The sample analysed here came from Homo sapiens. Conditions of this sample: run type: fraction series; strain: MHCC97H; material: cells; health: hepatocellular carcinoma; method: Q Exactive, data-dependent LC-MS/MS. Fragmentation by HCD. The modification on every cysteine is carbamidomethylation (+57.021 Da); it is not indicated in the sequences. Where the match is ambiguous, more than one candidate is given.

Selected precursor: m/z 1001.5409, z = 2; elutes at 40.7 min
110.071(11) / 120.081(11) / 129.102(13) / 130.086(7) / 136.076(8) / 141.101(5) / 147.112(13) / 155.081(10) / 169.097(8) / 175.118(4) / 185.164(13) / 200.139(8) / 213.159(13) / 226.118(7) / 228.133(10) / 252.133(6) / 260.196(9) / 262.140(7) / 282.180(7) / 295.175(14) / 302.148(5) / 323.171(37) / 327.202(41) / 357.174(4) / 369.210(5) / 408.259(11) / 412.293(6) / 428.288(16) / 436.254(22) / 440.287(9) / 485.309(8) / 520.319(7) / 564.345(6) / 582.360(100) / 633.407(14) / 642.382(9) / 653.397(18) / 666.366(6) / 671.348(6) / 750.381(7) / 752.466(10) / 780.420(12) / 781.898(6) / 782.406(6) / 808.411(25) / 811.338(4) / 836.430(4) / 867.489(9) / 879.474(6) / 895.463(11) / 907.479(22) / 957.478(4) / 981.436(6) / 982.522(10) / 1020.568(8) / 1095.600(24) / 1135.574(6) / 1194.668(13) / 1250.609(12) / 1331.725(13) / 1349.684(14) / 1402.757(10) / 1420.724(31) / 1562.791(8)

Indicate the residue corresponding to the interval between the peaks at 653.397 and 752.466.
gap=99.069; residue=valine (V); residue mass=99.068

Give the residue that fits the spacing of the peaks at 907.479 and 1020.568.
Peak-to-peak difference 113.089; matches leucine or isoleucine (L/I), residue mass 113.084.

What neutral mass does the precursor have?
2001.067 Da, which is the difference m/z − 1.00728 multiplied by 2.

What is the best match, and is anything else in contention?
VINICAHVLDDVAPGPAIK
Certainty: secure, 99%
Not ruled out: n/a

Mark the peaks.
110.071: Imm-H | 129.102: y1-H2O | 130.086: y1-NH3 | 141.101: internal AP-CO | 147.112: y1 | 155.081: internal PG | 169.097: internal AP | 185.164: a2 | 200.139: internal IN-CO | 213.159: b2 | 226.118: internal APG | 228.133: internal IN | 252.133: internal PGP | 260.196: y2 | 282.180: internal PAI | 323.171: internal APGP | 327.202: b3 | 412.293: a4 | 428.288: y4 | 436.254: internal PGPAI | 440.287: b4 | 485.309: y5 | 582.360: y6 | 653.397: y7 | 666.366: y13++ | 671.348: b6 | 750.381: b14-H2O++ | 752.466: y8 | 780.420: a7 | 781.898: y15++ | 782.406: y15++ isotope | 808.411: b7 | 836.430: b16++ | 867.489: y9 | 895.463: y17++ | 907.479: b8 | 982.522: y10 | 1020.568: b9 | 1095.600: y11 | 1194.668: y12 | 1250.609: b11 | 1331.725: y13 | 1349.684: b12 | 1402.757: y14 | 1420.724: b13 | 1562.791: y15